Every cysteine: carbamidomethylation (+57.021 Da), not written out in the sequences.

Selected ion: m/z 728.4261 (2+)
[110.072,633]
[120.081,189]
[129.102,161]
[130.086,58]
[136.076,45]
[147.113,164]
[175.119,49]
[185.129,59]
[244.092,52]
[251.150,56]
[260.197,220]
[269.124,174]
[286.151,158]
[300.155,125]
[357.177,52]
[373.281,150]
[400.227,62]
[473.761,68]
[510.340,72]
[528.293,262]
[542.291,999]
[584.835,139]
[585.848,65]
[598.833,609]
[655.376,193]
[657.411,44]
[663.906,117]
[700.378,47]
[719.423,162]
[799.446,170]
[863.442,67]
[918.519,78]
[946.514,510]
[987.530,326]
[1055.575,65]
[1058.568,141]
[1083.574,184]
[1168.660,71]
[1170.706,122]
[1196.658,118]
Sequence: ERPGFIVFHLLK
Estimated probability: 99%
Formula: C71H110N18O15
Precursor mass error: -1.5 ppm
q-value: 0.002
Observed mass: 1454.838 Da
Residues whose order the peaks leave open: P3-I6
Fragment assignments: [(110.072, "immonium H"), (120.081, "immonium F"), (129.102, "y1-18"), (130.086, "y1-17"), (147.113, "y1"), (251.150, "int. HL"), (260.197, "y2"), (269.124, "b2-17"), (286.151, "b2"), (373.281, "y3"), (400.227, "b7^2+"), (473.761, "b8^2+"), (510.340, "y4"), (542.291, "b9^2+"), (598.833, "b10^2+"), (655.376, "b11^2+"), (657.411, "y5"), (663.906, "y11^2+"), (700.378, "b6"), (719.423, "p-18^2+"), (799.446, "b7"), (918.519, "a8"), (946.514, "b8"), (1055.575, "a9"), (1083.574, "b9"), (1168.660, "a10"), (1170.706, "y10"), (1196.658, "b10")]

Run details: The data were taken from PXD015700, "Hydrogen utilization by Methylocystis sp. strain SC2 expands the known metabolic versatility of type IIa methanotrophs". Taxonomy: Methylocystis hydrogenophila. Protease for the digest: trypsin. Acquired on Q Exactive.